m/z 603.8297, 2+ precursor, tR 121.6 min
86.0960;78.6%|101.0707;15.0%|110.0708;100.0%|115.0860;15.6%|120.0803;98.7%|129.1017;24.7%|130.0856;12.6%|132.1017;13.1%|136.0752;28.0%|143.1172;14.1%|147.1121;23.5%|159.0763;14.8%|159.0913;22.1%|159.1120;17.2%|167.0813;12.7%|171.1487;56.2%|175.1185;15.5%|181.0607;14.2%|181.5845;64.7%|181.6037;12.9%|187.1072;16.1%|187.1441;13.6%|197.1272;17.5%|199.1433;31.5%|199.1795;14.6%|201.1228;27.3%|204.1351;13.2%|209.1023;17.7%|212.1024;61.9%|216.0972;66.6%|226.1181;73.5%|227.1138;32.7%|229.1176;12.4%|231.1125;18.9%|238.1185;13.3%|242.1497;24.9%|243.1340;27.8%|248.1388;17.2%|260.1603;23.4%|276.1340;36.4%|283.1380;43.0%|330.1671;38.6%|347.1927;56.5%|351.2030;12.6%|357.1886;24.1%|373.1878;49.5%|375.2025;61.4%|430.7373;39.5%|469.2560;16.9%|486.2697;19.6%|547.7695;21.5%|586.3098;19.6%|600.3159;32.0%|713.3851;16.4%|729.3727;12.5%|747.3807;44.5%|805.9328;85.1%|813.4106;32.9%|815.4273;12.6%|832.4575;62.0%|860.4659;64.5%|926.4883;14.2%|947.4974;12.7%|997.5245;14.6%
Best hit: QFVPQFISQL (very strong, 99%)
PTMs: none
Formula: C58H87N13O15
Precursor error: +0.3 ppm
Matched intensity: 41%
Backbone bonds with an ion: 7 of 9
Organism: Homo sapiens
Specificity: one end was not made by the enzyme
Order not fixed by the main ion series: Q1-F2, P4-Q5
Peak labels:
86.0960;78.6% L/I immonium|101.0707;15.0% a1|110.0708;100.0% ?|115.0860;15.6% ?|120.0803;98.7% F immonium|129.1017;24.7% ?|130.0856;12.6% ?|132.1017;13.1% y1|136.0752;28.0% ?|143.1172;14.1% ?|147.1121;23.5% ?|159.0763;14.8% ?|159.0913;22.1% ?|159.1120;17.2% ?|167.0813;12.7% ?|171.1487;56.2% ?|175.1185;15.5% ?|181.0607;14.2% ?|181.5845;64.7% ?|181.6037;12.9% ?|187.1072;16.1% ?|187.1441;13.6% ?|197.1272;17.5% ?|199.1433;31.5% ?|199.1795;14.6% ?|201.1228;27.3% ?|204.1351;13.2% ?|209.1023;17.7% ?|212.1024;61.9% ?|216.0972;66.6% ?|226.1181;73.5% ?|227.1138;32.7% ?|229.1176;12.4% ?|231.1125;18.9% ?|238.1185;13.3% ?|242.1497;24.9% y2-H2O|243.1340;27.8% y2-NH3|248.1388;17.2% a2|260.1603;23.4% y2|276.1340;36.4% b2|283.1380;43.0% ?|330.1671;38.6% y3-NH3|347.1927;56.5% y3|351.2030;12.6% ?|357.1886;24.1% b3-H2O|373.1878;49.5% PQF internal|375.2025;61.4% b3|430.7373;39.5% ?|469.2560;16.9% ?|486.2697;19.6% PQFI internal|547.7695;21.5% ?|586.3098;19.6% ?|600.3159;32.0% b5|713.3851;16.4% ?|729.3727;12.5% b6-H2O|747.3807;44.5% b6|805.9328;85.1% ?|813.4106;32.9% ?|815.4273;12.6% y7-NH3|832.4575;62.0% y7|860.4659;64.5% b7|926.4883;14.2% ?|947.4974;12.7% b8|997.5245;14.6% ?

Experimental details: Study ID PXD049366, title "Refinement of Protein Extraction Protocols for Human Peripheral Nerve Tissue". Sample organism: Homo sapiens. Recorded for this sample: material: sural nerve tissue, fresh frozen; extract: RIPA buffer then 8 M urea, Bullet Blender; dose: 10000 µg tissue. The proteins had been digested by trypsin. Setup: Orbitrap Eclipse, HCD.